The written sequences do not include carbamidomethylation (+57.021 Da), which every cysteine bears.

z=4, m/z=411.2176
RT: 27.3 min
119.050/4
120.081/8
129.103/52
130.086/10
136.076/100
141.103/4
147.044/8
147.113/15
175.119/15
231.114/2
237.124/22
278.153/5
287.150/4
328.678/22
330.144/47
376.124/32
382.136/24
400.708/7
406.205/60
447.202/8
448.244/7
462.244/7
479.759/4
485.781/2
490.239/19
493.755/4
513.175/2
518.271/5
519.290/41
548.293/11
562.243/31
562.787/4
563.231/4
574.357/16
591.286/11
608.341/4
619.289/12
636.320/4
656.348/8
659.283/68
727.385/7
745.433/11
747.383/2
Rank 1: FRGEEKAPAHLGSSR
Assignment confidence: 0.99
Close rivals: -
Formula: C70H112N24O22
Calculated mass: 1640.8383 Da
Share of listed intensity explained: 32%
Stretches of unproven order: F1-E4, A7-P8, G12-S14
Fragment annotation:
119.050/4 ?
120.081/8 imm(F)
129.103/52 ?
130.086/10 ?
136.076/100 ?
141.103/4 ?
147.044/8 ?
147.113/15 ?
175.119/15 y1
231.114/2 ?
237.124/22 ?
278.153/5 ?
287.150/4 b2-NH3
328.678/22 y6++
330.144/47 ?
376.124/32 ?
382.136/24 ?
400.708/7 b7-H2O++
406.205/60 y4
447.202/8 ?
448.244/7 y9++
462.244/7 a4
479.759/4 ?
485.781/2 ?
490.239/19 b4
493.755/4 b9++
513.175/2 ?
518.271/5 ?
519.290/41 y5
548.293/11 ?
562.243/31 ?
562.787/4 ?
563.231/4 ?
574.357/16 ?
591.286/11 a5
608.341/4 ?
619.289/12 b5
636.320/4 ?
656.348/8 y6
659.283/68 ?
727.385/7 y7
745.433/11 ?
747.383/2 b6

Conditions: Sampled organism(s): Arabidopsis thaliana. Experimental condition: strain: Col-0; material: roots; treatment: naphthyl acetic acid; dose: 5 µM; time: 3 days after treatment (17 days growth); medium: 0.3x Murashige and Skoog, 1% sucrose, liquid; extract: anti-GFP co-immunoprecipitation of crosslinked microsomes. Proteins were proteolysed with trypsin. Instrument: Q Exactive.